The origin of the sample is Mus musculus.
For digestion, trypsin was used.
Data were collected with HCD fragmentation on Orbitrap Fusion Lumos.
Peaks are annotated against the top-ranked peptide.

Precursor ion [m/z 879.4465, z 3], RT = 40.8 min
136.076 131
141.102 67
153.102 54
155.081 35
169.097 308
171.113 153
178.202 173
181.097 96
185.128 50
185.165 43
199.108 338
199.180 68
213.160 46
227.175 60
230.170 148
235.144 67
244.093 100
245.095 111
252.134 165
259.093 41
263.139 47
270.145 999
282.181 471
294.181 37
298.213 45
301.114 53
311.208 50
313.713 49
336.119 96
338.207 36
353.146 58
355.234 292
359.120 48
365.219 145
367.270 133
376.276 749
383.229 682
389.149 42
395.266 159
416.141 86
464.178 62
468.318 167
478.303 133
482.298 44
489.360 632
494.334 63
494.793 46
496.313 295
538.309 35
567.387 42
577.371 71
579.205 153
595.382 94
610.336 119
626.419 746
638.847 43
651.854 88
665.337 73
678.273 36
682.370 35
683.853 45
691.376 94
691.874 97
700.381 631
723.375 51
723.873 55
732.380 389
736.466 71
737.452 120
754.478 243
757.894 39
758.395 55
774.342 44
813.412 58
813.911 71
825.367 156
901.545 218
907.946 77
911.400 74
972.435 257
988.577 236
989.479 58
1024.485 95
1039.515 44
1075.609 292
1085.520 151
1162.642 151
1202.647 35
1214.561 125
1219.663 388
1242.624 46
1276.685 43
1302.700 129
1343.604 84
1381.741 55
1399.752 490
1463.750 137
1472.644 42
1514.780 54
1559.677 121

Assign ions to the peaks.
376.276: y1 +K(+229.16)
489.360: y2 +L
626.419: y3 +H
313.713: y3²⁺
754.478: y4 +Q
901.545: y5 +F
988.577: y6 +S
494.793: y6²⁺
1075.609: y7 +S
538.309: y7²⁺
1162.642: y8 +S
1219.663: y9 +G
610.336: y9²⁺
683.853: y10²⁺ +M(+15.99)
1463.750: y11 +P
732.380: y11²⁺
813.412: y20³⁺
199.108: b2 +TP
270.145: b3 +A
383.229: b4 +L
496.313: b5 +I
595.382: b6 +V
736.466: y4-H2O
737.452: y4-NH3
1202.647: y9-NH3
1302.700: y10-CH4SO
651.854: y10-CH4SO²⁺
1399.752: y11-CH4SO
700.381: y11-CH4SO²⁺
723.375: y11-H2O²⁺
723.873: y11-NH3²⁺
1514.780: y12-CH4SO
181.097: b2-H2O
252.134: b3-H2O
365.219: b4-H2O
478.303: b5-H2O
577.371: b6-H2O
171.113: a2
355.234: a4
468.318: a5
567.387: a6
141.102: int PA-CO
169.097: int PA
185.128: int AL
185.165: int IV-CO
199.180: int LI-CO
213.160: int IV
227.175: int LI
235.144: int VY-CO
244.093: int DQ
245.095: int PM(+15.99)
263.139: int VY
282.181: int PAL
298.213: int ALI
301.114: int GDQ
336.119: int YGD
359.120: int DQD
389.149: int PM(+15.99)GS
395.266: int PALI
416.141: int GDQD
464.178: int YGDQ
494.334: int PALIV
136.076: imm. Y
230.170: whole tag

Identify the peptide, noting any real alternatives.
TPALIVYGDQDPM(+15.99)GSSSFQHLK(+229.16) (firm)